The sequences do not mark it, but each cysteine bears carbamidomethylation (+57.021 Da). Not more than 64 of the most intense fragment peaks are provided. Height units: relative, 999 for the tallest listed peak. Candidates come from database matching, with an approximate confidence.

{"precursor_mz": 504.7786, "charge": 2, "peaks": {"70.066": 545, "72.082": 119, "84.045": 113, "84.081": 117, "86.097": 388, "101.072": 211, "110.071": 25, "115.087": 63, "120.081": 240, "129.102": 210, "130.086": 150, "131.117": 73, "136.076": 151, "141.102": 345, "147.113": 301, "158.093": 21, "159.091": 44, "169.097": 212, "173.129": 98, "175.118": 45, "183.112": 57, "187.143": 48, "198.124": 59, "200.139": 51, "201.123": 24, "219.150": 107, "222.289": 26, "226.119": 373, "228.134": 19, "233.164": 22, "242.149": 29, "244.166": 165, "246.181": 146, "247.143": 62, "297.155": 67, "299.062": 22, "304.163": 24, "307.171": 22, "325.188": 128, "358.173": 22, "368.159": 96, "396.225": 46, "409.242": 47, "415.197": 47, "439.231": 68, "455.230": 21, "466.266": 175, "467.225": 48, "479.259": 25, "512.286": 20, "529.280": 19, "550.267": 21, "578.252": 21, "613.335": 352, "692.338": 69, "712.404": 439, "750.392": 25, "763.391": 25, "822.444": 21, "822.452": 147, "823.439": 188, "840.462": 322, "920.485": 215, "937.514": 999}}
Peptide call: APQVFGYVK, probability 0.99
Molecular formula: C49H73N11O12
Monoisotopic mass: 1007.5440 Da
Precursor error: -1.4 ppm
From protein: CRAL-TRIO domain-containing protein (SMACR_03703, A0A8S9A4I2)
Protein's organism: Sordaria macrospora
Precursor neutral mass: 1007.543 Da
Order not shown by the fragments: none
Assignments:
  70.066 imm. P
  72.082 imm. V
  84.045 imm. Q-NH3
  84.081 imm. K-NH3
  101.072 imm. Q
  120.081 imm. F
  129.102 y1-H2O+
  130.086 y1-NH3+
  136.076 imm. Y
  141.102 a2+
  147.113 y1+
  169.097 b2+
  198.124 internal PQ-CO
  200.139 internal QV-CO
  219.150 internal VF-CO
  226.119 internal PQ
  228.134 internal QV
  246.181 y2+
  247.143 internal VF
  297.155 b3+
  304.163 internal VFG
  307.171 y5++
  325.188 internal PQV
  368.159 internal FGY
  396.225 b4+
  409.242 y3+
  466.266 y4+
  467.225 internal VFGY
  529.280 internal PQVFG
  613.335 y5+
  692.338 internal PQVFGY
  712.404 y6+
  823.439 y7-NH3+
  840.462 y7+
  920.485 y8-NH3+
  937.514 y8+

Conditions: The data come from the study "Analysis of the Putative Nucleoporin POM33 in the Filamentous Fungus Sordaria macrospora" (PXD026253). The sample under study is from Sordaria macrospora. Digestion enzyme: trypsin. Mass spectrometer used: Q Exactive HF. These are deconvoluted peaks, so an ion of higher charge, the precursor included, can appear at its 1+ m/z.